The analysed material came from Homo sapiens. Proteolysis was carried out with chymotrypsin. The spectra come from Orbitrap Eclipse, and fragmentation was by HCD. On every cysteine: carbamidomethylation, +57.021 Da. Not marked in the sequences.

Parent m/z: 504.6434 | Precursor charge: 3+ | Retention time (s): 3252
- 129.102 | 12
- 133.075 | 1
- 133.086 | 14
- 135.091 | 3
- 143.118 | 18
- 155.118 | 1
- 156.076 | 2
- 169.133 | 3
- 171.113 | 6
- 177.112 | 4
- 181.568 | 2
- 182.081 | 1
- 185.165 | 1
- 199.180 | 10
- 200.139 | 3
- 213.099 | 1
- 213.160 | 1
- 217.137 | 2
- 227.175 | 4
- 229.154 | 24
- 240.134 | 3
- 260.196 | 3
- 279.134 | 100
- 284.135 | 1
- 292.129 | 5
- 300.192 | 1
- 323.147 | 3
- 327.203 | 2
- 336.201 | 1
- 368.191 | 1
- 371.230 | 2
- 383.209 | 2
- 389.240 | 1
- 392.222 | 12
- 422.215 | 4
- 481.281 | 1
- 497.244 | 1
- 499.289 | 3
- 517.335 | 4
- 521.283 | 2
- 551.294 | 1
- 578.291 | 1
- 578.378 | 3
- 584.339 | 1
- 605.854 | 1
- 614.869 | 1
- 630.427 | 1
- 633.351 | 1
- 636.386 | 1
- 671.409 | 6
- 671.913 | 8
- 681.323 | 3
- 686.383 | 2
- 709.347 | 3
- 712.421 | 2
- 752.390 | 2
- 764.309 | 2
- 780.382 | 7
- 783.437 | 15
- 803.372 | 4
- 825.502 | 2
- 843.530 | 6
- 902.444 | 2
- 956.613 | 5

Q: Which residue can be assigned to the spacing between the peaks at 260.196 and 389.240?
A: Between the peaks lies a gap of 129.044, matching glutamate (E), for which the residue mass is 129.043.

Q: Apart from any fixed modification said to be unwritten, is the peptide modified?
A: Nope.

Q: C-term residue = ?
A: That is leucine or isoleucine (L/I).

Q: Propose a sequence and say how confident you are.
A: AVADAKLGGVIKEKL
Match confidence: secure, 99%

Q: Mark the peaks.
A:
a2 143.12
b2 171.11
y2 260.20
int(LGGV) 327.20
y3-18 371.23
y3 389.24
b9^2 392.22
y4 517.34
y11^2 578.38
y13^2 671.41
y13^2 isotope 671.91
b9 783.44
y8 843.53
y9 956.61

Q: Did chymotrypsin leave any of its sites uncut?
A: Cleavage was missed after L7, for a total of 1.

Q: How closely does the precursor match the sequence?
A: Error in ppm: +0.1 (calculated m/z 504.6434).